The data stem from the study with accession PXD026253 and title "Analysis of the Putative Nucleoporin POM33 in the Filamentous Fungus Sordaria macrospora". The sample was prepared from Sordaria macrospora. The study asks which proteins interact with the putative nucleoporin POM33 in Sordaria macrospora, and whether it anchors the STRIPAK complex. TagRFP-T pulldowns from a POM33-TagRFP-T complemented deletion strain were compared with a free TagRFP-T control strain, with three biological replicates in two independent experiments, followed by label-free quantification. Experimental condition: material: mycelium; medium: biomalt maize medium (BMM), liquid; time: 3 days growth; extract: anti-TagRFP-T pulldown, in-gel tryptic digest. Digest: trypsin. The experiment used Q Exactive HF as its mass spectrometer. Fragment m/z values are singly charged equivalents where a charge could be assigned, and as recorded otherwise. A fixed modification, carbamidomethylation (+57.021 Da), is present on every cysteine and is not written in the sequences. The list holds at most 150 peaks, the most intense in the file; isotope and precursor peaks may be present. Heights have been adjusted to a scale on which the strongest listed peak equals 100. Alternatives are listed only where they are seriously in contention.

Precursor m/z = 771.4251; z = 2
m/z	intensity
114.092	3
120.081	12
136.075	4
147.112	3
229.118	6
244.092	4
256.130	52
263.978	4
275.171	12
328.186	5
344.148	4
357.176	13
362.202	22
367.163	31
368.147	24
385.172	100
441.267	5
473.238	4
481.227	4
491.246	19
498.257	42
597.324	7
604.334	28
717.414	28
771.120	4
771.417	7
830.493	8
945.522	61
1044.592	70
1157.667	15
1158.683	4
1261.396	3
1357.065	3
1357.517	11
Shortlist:
1. (fo)-LNELVDIIIESGAK (leaning, 80%)
2. other (doubtful, 20%)
Ions assigned:
ion	m/z
a1	114.092
y1	147.112
int(DI)	229.118
int(NE)	244.092
b2	256.130
y3	275.171
int(LVD)	328.186
a3	357.176
y4	362.202
b3-H2O	367.163
b3-NH3	368.147
b3	385.172
int(LVDI)	441.267
y5-H2O	473.238
b4-NH3	481.227
y5	491.246
b4	498.257
b5	597.324
y6	604.334
y7	717.414
y8	830.493
y9	945.522
y10	1044.592
y11	1157.667